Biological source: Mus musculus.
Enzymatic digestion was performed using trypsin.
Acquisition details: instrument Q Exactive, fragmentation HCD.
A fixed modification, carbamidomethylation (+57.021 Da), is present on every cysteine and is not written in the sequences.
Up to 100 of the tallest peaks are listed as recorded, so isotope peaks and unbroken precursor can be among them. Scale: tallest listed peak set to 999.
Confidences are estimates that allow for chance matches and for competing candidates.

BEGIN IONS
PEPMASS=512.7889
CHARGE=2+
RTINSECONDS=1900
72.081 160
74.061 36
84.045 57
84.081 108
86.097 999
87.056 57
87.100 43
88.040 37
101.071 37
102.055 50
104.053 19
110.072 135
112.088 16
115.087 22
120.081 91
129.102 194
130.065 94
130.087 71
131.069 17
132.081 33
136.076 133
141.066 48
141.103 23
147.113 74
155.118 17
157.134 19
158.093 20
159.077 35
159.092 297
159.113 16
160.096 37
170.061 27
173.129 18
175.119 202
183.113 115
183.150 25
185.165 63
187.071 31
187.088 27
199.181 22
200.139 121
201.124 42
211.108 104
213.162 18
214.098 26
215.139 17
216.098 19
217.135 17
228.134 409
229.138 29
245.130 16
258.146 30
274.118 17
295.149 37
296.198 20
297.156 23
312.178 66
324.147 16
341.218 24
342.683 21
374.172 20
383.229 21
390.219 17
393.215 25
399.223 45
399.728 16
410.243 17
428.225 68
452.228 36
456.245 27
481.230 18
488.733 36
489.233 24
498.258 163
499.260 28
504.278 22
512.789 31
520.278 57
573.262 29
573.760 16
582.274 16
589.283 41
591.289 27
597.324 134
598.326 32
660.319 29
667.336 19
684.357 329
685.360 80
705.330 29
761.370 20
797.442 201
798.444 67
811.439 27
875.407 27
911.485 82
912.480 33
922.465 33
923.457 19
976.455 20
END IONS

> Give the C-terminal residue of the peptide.
Arginine (R).

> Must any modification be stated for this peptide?
No reportable modification.

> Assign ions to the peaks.
ion	m/z
imm(V)	72.081
imm(L/I)	86.097
imm(N)	87.056
imm(L/I) isotope	87.100
imm(H)	110.072
imm(R-NH3)	112.088
y(1)-NH3	158.093
imm(W)	159.092
imm(W) isotope	160.096
internal-LS-CO	173.129
y(1)	175.119
internal-LS-H2O	183.113
a(2)	200.139
internal-LS	201.124
b(2)-NH3	211.108
b(2)	228.134
b(2) isotope	229.138
y(2)-NH3	295.149
y(2)	312.178
internal-WH	324.147
b(3)	341.218
y(5)++	342.683
y(6)-H2O++	390.219
y(6)++	399.223
y(6)++ isotope	399.728
b(4)-H2O	410.243
y(7)++	456.245
y(3)-NH3	481.230
y(3)	498.258
y(3) isotope	499.260
parent-NH3++	504.278
parent++	512.789
y(4)	597.324
y(4) isotope	598.326
y(5)-NH3	667.336
y(5)	684.357
y(5) isotope	685.360
y(6)	797.442
y(6) isotope	798.444
y(7)	911.485

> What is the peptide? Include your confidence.
LNLSVWHR [near certain, 99%]

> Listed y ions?
y1, y2, y3, y4, y5, y6 and y7.

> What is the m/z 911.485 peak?
m/z 911.485 is due to y(7), that is, the last 7 residues (NLSVWHR), charge 1+.

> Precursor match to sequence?
The mass error is +1.8 ppm, as the calculated m/z is 512.7880.